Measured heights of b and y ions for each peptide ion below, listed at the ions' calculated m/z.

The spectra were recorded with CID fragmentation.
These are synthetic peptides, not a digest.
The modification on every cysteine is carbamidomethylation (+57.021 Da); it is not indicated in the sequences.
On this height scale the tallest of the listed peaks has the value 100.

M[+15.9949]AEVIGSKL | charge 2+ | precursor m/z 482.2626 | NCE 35
219.080;38 <b2>
259.171;2 <y5++>
260.197;27 <y2>
347.229;11 <y3>
348.122;41 <b3>
373.226;3 <y7++>
404.250;100 <y4>
408.745;5 <y8++>
416.715;76 <b8++>
447.191;64 <b4>
517.334;88 <y5>
560.275;53 <b5>
616.403;53 <y6>
617.296;22 <b6>
704.328;41 <b7>
745.445;51 <y7>
816.483;10 <y8>
832.423;39 <b8>

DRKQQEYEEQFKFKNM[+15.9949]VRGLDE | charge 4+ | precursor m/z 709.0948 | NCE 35
263.087;10 <y2>
264.648;5 <b4++>
272.135;10 <b2>
328.677;29 <b5++>
376.171;5 <y3>
393.199;14 <b6++>
400.230;14 <b3>
402.851;5 <b9+++>
418.203;5 <y7++>
474.730;19 <b7++>
475.224;10 <y8++>
494.560;5 <b11+++>
500.594;5 <y12+++>
528.289;24 <b4>
537.258;19 <b12+++>
539.252;38 <b8++>
543.280;10 <y13+++>
586.281;33 <b13+++>
589.294;24 <y5>
603.773;38 <b9++>
612.806;38 <y10++>
628.979;67 <b14+++>
656.347;100 <b5>
666.994;29 <b15+++>
667.802;71 <b10++>
676.853;62 <y11++>
683.663;24 <y16+++>
688.362;43 <y6>
716.006;5 <b16+++>
741.336;38 <b11++>
749.028;14 <b17+++>
750.387;19 <y12++>
769.363;14 <y18+++>
785.390;43 <b6>
801.062;24 <b18+++>
805.384;86 <b12++>
814.417;29 <y13++>
820.069;14 <b19+++>
835.398;38 <y7>
854.748;10 <y20+++>
857.764;38 <b20+++>
878.918;95 <b13++>
896.106;95 <b21+++>
906.782;5 <y21+++>
942.966;24 <b14++>
943.459;86 <y15++>
948.453;29 <b7>
949.441;62 <y8>
999.987;10 <b15++>
1024.991;62 <y16++>
1077.536;29 <y9>
1089.512;19 <y17++>
1206.539;10 <b9>
1224.604;10 <y10>

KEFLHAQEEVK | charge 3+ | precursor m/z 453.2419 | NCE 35
147.113;6 <y1>
246.181;53 <y2>
258.145;1 <b2>
259.652;1 <b4++>
328.182;15 <b5++>
352.185;8 <y6++>
363.700;4 <b6++>
375.224;2 <y3>
405.213;2 <b3>
420.714;13 <y7++>
427.730;4 <b7++>
477.256;6 <y8++>
492.251;8 <b8++>
504.266;6 <y4>
518.297;5 <b4>
550.790;27 <y9++>
556.772;100 <b9++>
606.306;25 <b10++>
615.312;49 <y10++>
632.325;8 <y5>
655.356;4 <b5>
703.362;23 <y6>
726.393;3 <b6>
840.421;3 <y7>

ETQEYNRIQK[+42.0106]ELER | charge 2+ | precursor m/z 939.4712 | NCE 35
417.246;9 <y3>
546.288;10 <y4>
557.322;2 <y8++>
695.875;39 <y10++>
716.394;9 <y5>
731.352;3 <b11++>
760.397;5 <y11++>
765.305;7 <b6>
787.894;2 <b12++>
824.426;6 <y12++>
844.452;20 <y6>
852.415;2 <b13++>
874.950;100 <y13++>
921.406;94 <b7>
957.536;21 <y7>
1034.490;3 <b8>
1162.549;13 <b9>
1227.680;1 <y9>
1332.654;8 <b10>
1390.744;1 <y10>
1461.697;25 <b11>
1519.786;2 <y11>
1574.781;9 <b12>
1703.823;26 <b13>

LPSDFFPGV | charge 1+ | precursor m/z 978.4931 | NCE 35
413.203;7 <b4>
419.229;10 <y4>
560.271;10 <b5>
566.297;6 <y5>
707.340;100 <b6>
768.356;1 <y7>
804.393;4 <b7>
861.414;25 <b8>
865.409;4 <y8>

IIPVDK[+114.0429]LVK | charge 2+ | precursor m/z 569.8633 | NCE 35
227.175;8 <b2>
456.779;100 <y7++>
513.321;3 <y8++>
601.403;2 <y4>
716.430;3 <y5>
912.551;47 <y7>
992.614;1 <b8>

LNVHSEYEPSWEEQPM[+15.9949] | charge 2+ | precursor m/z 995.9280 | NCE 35
391.165;3 <y3>
464.262;2 <b4>
520.207;2 <y4>
551.294;1 <b5>
649.250;9 <y5>
680.336;6 <b6>
800.849;1 <b13++>
835.329;8 <y6>
843.400;18 <b7>
864.879;9 <b14++>
882.365;3 <y14++>
913.405;11 <b15++>
922.361;2 <y7>
939.386;2 <y15++>
972.442;94 <b8>
1019.414;83 <y8>
1069.495;3 <b9>
1148.456;13 <y9>
1156.527;7 <b10>
1311.520;4 <y10>
1342.606;30 <b11>
1471.649;12 <b12>
1527.594;2 <y12>
1600.691;13 <b13>
1728.750;100 <b14>

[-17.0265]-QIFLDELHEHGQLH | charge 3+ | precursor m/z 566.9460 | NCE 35
269.161;1 <y2>
296.154;1 <y5++>
372.192;21 <b3>
429.204;14 <y7++>
454.241;6 <y4>
485.276;17 <b4>
550.268;23 <y9++>
554.769;1 <b9++>
591.300;3 <y5>
600.303;3 <b5>
607.781;100 <y10++>
623.299;3 <b10++>
664.323;50 <y11++>
715.839;4 <b12++>
720.342;3 <y6>
729.345;3 <b6>
737.857;13 <y12++>
772.381;10 <b13++>
857.401;1 <y7>

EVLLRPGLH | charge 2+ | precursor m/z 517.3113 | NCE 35
156.077;29 <y1>
212.121;4 <y4++>
229.118;29 <b2>
269.161;6 <y2>
290.172;2 <y5++>
326.182;4 <y3>
342.202;22 <b3>
346.714;14 <y6++>
354.724;4 <b6++>
383.235;8 <b7++>
403.256;78 <y7++>
423.235;100 <y4>
439.777;4 <b8++>
452.790;29 <y8++>
455.286;8 <b4>
579.336;55 <y5>
611.388;69 <b5>
692.420;55 <y6>
708.440;2 <b6>
765.462;2 <b7>
805.504;71 <y7>
878.546;57 <b8>

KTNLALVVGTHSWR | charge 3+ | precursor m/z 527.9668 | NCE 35
230.150;1 <b2>
293.148;10 <y4++>
343.672;5 <y5++>
361.198;5 <y2>
370.737;3 <b7++>
372.183;15 <y6++>
420.271;2 <b8++>
421.717;26 <y7++>
448.230;19 <y3>
448.782;3 <b9++>
457.277;2 <b4>
471.251;8 <y8++>
499.306;3 <b10++>
563.312;13 <y10++>
567.835;6 <b11++>
585.289;20 <y4>
611.351;3 <b12++>
619.854;6 <y11++>
641.398;19 <b6>
676.875;28 <y12++>
686.337;12 <y5>
704.391;1 <b13++>
727.399;100 <y13++>
740.466;26 <b7>
743.358;46 <y6>
839.535;7 <b8>
842.427;25 <y7>
896.556;3 <b9>
941.495;8 <y8>
997.604;3 <b10>
1054.579;4 <y9>
1125.616;2 <y10>

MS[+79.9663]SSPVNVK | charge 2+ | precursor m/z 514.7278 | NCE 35
147.113;4 <y1>
246.181;9 <y2>
278.676;6 <y5++>
299.046;37 <b2>
322.192;21 <y6++>
360.224;26 <y3>
365.708;4 <y7++>
386.078;9 <b3>
449.208;10 <y8++>
459.293;9 <y4>
473.110;24 <b4>
556.345;100 <y5>
570.163;1 <b5>
643.377;34 <y6>
669.231;8 <b6>
730.409;62 <y7>
783.274;9 <b7>
882.343;10 <b8>
897.408;47 <y8>

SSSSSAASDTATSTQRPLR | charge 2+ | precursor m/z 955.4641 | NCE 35
349.135;2 <b4>
385.256;18 <y3>
507.205;5 <b6>
515.294;8 <y9++>
541.357;2 <y4>
565.817;100 <y10++>
578.242;4 <b7>
623.331;5 <y11++>
666.847;3 <y12++>
702.365;7 <y13++>
737.884;11 <y14++>
763.340;8 <b16++>
770.463;3 <y6>
780.301;11 <b9>
781.400;3 <y15++>
811.866;8 <b17++>
857.495;7 <y7>
868.408;11 <b18++>
881.348;6 <b10>
911.948;3 <y18++>
1029.580;5 <y9>
1053.433;1 <b12>
1130.628;48 <y10>
1140.465;1 <b13>
1245.655;3 <y11>
1332.687;2 <y12>
1369.571;2 <b15>
1525.672;17 <b16>
1622.725;2 <b17>
1735.857;9 <y17>

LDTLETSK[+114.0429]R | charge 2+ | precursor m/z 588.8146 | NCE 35
175.119;5 <y1>
229.118;8 <b2>
303.172;1 <y4++>
330.166;26 <b3>
367.693;2 <y5++>
417.257;19 <y2>
424.235;4 <y6++>
443.250;10 <b4>
474.759;80 <y7++>
501.759;3 <b8++>
504.289;45 <y3>
532.273;64 <y8++>
572.293;35 <b5>
605.337;92 <y4>
673.340;11 <b6>
734.379;100 <y5>
760.372;5 <b7>
847.463;22 <y6>
948.511;16 <y7>
1002.510;8 <b8>
1063.538;2 <y8>

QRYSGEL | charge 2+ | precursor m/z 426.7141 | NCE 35
132.102;29 <y1>
261.145;4 <y2>
268.135;6 <b4++>
285.167;10 <b2>
296.646;2 <b5++>
318.166;5 <y3>
361.167;61 <b6++>
405.198;11 <y4>
448.230;6 <b3>
535.262;12 <b4>
568.261;10 <y5>
592.284;12 <b5>
721.326;100 <b6>
724.362;2 <y6>